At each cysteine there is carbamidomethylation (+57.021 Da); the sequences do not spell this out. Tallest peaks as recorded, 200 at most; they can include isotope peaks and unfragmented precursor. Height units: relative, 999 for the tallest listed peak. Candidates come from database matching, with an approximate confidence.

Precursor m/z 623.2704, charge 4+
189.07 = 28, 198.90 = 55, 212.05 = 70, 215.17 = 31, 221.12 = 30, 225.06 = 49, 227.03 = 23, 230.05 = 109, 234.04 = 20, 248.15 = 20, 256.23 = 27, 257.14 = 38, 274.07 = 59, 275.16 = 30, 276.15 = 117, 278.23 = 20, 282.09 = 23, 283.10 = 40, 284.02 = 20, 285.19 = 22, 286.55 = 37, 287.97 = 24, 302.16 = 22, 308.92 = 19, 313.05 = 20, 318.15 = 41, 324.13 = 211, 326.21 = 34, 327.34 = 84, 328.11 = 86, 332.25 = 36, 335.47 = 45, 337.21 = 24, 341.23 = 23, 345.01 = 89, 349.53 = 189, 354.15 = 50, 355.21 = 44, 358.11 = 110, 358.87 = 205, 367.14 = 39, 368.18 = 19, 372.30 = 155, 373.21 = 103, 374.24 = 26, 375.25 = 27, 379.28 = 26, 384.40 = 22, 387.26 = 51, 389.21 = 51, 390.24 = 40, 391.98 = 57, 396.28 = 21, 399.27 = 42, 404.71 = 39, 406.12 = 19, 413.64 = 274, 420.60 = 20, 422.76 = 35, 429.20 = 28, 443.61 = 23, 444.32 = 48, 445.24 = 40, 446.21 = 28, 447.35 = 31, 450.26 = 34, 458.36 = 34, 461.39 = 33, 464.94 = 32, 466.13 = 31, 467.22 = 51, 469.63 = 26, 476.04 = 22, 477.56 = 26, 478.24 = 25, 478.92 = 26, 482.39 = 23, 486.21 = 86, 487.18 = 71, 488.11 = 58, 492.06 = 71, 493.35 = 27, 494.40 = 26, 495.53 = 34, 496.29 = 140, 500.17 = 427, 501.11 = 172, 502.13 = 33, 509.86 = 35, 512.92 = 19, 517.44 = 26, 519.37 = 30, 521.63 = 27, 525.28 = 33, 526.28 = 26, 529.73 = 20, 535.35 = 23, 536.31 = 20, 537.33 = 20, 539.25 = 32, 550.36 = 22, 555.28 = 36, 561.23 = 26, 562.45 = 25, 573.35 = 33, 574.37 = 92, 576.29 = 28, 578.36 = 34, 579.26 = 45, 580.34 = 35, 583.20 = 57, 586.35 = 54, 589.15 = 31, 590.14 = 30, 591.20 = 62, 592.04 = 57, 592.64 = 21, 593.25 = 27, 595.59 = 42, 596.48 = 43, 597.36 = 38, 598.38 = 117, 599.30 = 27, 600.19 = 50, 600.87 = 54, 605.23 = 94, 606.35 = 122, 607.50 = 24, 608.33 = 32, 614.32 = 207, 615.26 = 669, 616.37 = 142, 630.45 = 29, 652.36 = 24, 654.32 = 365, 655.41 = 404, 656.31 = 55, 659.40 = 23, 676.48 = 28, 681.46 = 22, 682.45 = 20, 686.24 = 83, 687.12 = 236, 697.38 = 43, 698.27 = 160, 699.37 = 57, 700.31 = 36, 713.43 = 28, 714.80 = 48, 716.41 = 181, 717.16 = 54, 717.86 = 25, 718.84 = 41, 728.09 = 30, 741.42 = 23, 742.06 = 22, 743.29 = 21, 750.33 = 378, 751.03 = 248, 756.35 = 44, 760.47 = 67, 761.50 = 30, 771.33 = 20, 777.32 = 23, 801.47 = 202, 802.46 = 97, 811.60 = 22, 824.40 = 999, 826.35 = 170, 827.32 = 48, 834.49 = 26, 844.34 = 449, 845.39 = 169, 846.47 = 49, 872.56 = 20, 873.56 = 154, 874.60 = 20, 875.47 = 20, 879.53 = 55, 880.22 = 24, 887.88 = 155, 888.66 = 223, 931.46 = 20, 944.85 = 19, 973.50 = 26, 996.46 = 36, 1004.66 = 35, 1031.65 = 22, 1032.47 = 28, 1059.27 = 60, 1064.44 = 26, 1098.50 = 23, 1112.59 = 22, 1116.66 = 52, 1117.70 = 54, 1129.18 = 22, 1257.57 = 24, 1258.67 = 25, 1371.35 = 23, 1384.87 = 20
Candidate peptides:
1) HSFQDTQFQNPTWCDYCKK [99%]
PTMs: only the fixed ones | Calculated monoisotopic mass: 2489.0529 Da | Backbone bonds with an ion: 12 of 18 | Source protein: PDZ domain-containing protein 8 (Pdzd8, B9EJ80) | Protein positions: 834-852 | Taxon: Mus musculus | Measured neutral mass: 2489.052 Da
Matched peaks: b2+ 225.06, b6++ 358.87, b3+ 372.30, b8++ 496.29, b4+ 500.17, b4+ isotope 501.11, y4+ 598.38, y4+ isotope 599.30, b5+ 615.26, b5+ isotope 616.37, y10++ 686.24, b6-H2O+ 698.27, y5+ 713.43, b6+ or b12++ 716.41, y11++ 750.33, b7-H2O+ 826.35, b7-H2O+ isotope 827.32, b7+ 844.34, b7+ isotope 845.39, y6+ 873.56, y6+ isotope 874.60, y13++ 887.88, y9+ 1257.57

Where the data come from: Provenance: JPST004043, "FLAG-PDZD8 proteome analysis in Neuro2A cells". Organism(s): Mus musculus. Sample details: strain: Neuro2A; material: anti-FLAG immunoprecipitate from whole cell extract; extract: anti-FLAG affinity purification, SDS-PAGE. The digesting enzyme was trypsin. Instrument | LTQ Orbitrap. Low-resolution MS/MS; allow 0.5 m/z on fragment masses.